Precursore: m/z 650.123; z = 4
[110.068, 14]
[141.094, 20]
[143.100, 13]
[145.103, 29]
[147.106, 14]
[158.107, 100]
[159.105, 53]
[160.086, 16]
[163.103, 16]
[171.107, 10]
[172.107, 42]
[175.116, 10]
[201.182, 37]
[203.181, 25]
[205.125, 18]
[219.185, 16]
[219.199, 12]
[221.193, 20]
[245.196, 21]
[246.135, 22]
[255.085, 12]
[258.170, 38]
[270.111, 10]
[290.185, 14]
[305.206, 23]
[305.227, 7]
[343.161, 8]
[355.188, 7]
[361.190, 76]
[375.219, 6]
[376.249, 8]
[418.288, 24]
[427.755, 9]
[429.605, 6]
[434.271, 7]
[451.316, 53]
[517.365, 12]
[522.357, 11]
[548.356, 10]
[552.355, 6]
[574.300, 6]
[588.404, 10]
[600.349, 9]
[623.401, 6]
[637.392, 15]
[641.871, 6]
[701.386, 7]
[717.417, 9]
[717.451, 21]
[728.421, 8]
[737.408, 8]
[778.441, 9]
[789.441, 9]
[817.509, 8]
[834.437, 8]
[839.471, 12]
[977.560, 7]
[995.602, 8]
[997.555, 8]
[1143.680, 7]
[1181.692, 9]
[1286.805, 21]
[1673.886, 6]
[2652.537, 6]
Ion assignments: y1 at 451.316; y2 at 522.357; y3 at 637.392; b2 at 517.365; b3 at 588.404; b4 at 717.451; b5^2 at 427.755; b6 at 1286.805; b6^3 at 429.605; b9^2 at 778.441; immonium H at 110.068
Plausible peptides: {"[iTRAQ8plex]-IVAEHK[iTRAQ8plex]PDGLEYDAK[iTRAQ8plex]": "99%"}
Theoretical neutral mass: 2596.4629 Da | Explained intensity: 17% | Backbone bonds with an ion: 9 of 14 | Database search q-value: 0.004 | Measured neutral mass: 2596.463 Da | Order not fixed by the main ion series: I1-V2, P7-G9, L10-Y12

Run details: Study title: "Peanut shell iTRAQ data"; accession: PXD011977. The sample under study is from Arachis hypogaea. The sample: run type: fraction series; material: shell; extract: high-pH reversed-phase peptide fraction; itraq channels: mixed treatment conditions. Peptides were produced with trypsin as the protease. Acquisition was done on TripleTOF 5600.